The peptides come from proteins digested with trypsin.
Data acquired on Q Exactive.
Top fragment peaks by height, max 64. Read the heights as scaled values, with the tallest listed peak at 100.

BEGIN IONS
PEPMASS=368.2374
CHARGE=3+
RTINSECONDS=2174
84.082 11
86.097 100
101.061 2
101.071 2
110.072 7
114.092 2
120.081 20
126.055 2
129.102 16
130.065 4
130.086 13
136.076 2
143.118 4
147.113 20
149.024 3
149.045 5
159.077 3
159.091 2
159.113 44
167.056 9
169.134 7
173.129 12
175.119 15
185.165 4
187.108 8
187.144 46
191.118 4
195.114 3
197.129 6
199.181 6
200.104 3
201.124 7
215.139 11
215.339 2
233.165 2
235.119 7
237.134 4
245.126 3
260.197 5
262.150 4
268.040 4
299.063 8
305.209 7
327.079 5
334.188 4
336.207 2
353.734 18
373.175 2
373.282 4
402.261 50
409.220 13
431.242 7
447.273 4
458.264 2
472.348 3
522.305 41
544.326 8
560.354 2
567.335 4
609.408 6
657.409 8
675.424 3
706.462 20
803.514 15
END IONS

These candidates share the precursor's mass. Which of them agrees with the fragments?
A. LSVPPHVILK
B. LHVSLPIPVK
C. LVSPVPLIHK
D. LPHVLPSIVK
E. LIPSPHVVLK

It is A, LSVPPHVILK.

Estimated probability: 0.99
Identified fragments: 84.082 = immonium K-NH3; 86.097 = immonium L/I; 110.072 = immonium H; 129.102 = y1-H2O; 130.086 = y1-NH3; 147.113 = y1; 159.113 = internal SV-CO; 169.134 = internal VP-CO; 173.129 = a2; 187.108 = internal SV; 187.144 = y3++; 195.114 = internal PP; 197.129 = internal VP; 201.124 = b2; 235.119 = internal PH; 237.134 = internal HV; 260.197 = y2; 305.209 = y5++; 334.188 = internal PHV; 353.734 = y6++; 373.282 = y3; 402.261 = y7++; 431.242 = internal VPPH; 447.273 = internal PHVI; 472.348 = y4; 544.326 = internal PPHVI; 560.354 = internal PHVIL; 609.408 = y5; 657.409 = internal PPHVIL; 706.462 = y6; 803.514 = y7